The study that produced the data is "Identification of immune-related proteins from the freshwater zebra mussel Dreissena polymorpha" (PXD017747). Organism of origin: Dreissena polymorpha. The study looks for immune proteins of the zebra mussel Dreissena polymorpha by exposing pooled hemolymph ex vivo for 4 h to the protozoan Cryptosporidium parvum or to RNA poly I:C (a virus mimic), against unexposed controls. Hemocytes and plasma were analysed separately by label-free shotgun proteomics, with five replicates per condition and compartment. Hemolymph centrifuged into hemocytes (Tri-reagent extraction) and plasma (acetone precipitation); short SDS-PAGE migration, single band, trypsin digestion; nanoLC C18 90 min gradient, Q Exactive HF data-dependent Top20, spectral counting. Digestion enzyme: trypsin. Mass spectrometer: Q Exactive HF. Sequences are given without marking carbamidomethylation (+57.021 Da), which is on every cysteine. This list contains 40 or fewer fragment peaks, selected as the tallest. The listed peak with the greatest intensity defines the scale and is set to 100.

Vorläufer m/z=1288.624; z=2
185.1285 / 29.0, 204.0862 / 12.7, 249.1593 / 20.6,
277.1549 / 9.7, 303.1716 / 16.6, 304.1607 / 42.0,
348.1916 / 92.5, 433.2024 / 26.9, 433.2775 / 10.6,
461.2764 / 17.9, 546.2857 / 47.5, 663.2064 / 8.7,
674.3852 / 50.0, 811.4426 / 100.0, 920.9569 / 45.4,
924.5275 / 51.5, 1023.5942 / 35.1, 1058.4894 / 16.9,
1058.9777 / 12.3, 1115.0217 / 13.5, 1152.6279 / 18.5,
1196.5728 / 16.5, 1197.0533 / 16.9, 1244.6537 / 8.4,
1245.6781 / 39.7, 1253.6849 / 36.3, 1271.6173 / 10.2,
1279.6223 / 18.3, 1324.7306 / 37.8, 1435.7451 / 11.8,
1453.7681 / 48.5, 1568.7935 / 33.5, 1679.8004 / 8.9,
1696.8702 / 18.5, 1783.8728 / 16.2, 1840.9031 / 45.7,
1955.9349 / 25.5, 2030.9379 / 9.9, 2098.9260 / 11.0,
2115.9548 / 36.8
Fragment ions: 304.1607 y2 +ER | 433.2024 y3 +E | 546.2857 y4 +L | 674.3852 y5 +K | 811.4426 y6 +H | 924.5275 y7 +I | 1023.5942 y8 +V | 1152.6279 y9 +E | 1253.6849 y10 +T | 1324.7306 y11 +A | 1453.7681 y12 +E | 1568.7935 y13 +D | 1696.8702 y14 +Q | 1783.8728 y15 +S | 1840.9031 y16 +G | 920.9569 y16²⁺ | 1955.9349 y17 +D | 2115.9548 y18 +C | 1058.4894 y18²⁺ | 1115.0217 y19²⁺ +I | 1196.5728 y20²⁺ +Y | 185.1285 b2 +AI | 348.1916 b3 +Y | 461.2764 b4 +I | 2030.9379 b18 | 1435.7451 y12-H2O | 1679.8004 y14-NH3 | 2098.9260 y18-NH3 | 433.2775 a4 | 1279.6223 prec-H2O²⁺ | 249.1593 IY-CO internal | 277.1549 IY internal
Top hit: AIYICDGSQDEATEVIHKLEER
ID confidence: 99%
Elemental formula: C109H174N30O40S
Explained intensity: 89%
Bonds covered: 19 of 21
From protein: phosphoenolpyruvate carboxykinase (GTP) (DPMN_174514, A0A9D4E6I1)
Residues: 60-81
Precursor neutral mass: 2575.233 Da